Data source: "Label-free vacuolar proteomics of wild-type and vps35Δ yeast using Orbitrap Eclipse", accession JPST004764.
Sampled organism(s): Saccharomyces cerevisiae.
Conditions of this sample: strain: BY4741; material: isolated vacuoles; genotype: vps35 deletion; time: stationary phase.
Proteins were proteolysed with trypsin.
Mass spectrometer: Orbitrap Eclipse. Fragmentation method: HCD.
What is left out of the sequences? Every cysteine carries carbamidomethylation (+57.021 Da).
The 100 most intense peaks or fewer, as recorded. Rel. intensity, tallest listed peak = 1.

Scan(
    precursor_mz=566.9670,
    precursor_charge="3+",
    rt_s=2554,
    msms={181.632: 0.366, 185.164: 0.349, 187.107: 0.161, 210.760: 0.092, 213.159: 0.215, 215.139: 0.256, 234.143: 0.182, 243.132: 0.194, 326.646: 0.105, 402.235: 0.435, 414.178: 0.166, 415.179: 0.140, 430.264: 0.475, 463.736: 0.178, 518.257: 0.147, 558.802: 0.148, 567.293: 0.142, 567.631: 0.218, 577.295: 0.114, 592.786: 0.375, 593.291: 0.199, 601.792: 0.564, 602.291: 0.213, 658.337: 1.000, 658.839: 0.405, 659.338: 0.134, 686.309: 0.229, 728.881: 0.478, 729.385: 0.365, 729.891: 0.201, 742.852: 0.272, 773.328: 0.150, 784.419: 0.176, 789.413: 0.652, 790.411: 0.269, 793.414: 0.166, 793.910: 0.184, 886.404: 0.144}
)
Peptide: LEAMLAHAM(+15.99)LSIPASK (moderate, 70%); else LEAM(+15.99)LAHAMLSIPASK (very low, 20%)
The fragments leave the site open.
Protein: Chorismate synthase ARO2 (ARO2, P28777) | Position in protein: 238-253 | Protein's organism: Saccharomyces cerevisiae | Neutral mass: 1697.879 Da
Fragment assignments (top candidate): 215.139 a2+, 234.143 y2+, 243.132 b2+, 402.235 y4+, 592.786 b11++, 593.291 b11++ isotope, 728.881 y14++, 729.385 y14++ isotope, 729.891 y14++ 2nd isotope, 793.414 y15++, 793.910 y15++ isotope